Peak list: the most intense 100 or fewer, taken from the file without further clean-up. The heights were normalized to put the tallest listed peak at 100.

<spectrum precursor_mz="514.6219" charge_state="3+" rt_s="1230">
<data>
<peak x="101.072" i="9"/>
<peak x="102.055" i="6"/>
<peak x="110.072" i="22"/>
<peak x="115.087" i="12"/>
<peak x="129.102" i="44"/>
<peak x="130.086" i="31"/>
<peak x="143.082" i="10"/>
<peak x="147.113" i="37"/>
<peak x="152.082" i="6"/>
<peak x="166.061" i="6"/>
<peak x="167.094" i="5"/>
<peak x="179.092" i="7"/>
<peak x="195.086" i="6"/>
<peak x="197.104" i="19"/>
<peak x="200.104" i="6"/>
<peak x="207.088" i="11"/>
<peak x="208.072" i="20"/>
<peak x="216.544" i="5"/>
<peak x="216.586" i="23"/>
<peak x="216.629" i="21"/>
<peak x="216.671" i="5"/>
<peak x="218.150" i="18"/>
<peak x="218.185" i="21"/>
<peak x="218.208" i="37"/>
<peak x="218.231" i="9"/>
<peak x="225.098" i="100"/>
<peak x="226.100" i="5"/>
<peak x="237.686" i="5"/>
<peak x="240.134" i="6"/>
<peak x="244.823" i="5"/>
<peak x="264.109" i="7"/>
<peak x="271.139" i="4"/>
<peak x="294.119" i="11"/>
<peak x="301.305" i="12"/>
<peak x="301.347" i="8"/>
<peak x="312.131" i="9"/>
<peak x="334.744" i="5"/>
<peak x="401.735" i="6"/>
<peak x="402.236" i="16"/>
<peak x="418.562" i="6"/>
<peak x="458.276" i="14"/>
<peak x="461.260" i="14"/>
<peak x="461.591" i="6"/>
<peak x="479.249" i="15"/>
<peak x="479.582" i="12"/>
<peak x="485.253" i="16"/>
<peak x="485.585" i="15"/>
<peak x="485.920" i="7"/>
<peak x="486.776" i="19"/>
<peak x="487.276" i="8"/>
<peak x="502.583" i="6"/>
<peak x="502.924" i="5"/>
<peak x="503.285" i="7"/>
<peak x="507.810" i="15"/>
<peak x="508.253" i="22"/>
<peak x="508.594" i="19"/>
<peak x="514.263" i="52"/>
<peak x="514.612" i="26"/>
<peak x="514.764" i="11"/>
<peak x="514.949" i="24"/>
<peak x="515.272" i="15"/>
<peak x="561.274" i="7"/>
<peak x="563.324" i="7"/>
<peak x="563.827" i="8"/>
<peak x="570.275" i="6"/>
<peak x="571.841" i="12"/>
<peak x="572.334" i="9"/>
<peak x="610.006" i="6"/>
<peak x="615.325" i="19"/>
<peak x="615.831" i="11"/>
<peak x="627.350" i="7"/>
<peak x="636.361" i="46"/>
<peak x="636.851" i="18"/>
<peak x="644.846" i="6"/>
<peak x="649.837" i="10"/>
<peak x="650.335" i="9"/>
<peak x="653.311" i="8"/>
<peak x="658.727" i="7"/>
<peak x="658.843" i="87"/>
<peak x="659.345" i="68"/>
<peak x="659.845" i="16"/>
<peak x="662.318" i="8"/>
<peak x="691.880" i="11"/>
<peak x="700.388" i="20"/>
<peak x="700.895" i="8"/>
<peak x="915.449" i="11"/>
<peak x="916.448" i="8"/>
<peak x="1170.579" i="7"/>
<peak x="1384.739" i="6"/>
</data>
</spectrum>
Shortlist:
- AAQEQVLNASRARK [0.99]
Modified residues: none; Monoisotopic mass: 1540.8434 Da; Error: +0.3 ppm; Explained intensity: 22%; Bond coverage: 7 of 13; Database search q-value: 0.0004; Observed mass: 1540.844 Da
Annotation:
  147.11 y1
  401.74 y7^2
  458.28 y8^2
  507.81 y9^2
  571.84 y10^2
  636.36 y11^2
  700.39 y12^2
  143.08 b2
  271.14 b3
  129.10 y1-18
  130.09 y1-17
  563.32 y10-17^2
  627.35 y11-18^2
  691.88 y12-17^2
  115.09 a2
  101.07 imm Q
  102.06 imm E
  563.83 y10-17^2 isotope
  700.90 y12^2 isotope

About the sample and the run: The sample is from Mus musculus. Proteins were cut into peptides with trypsin. Data were collected with HCD fragmentation on Q Exactive HF.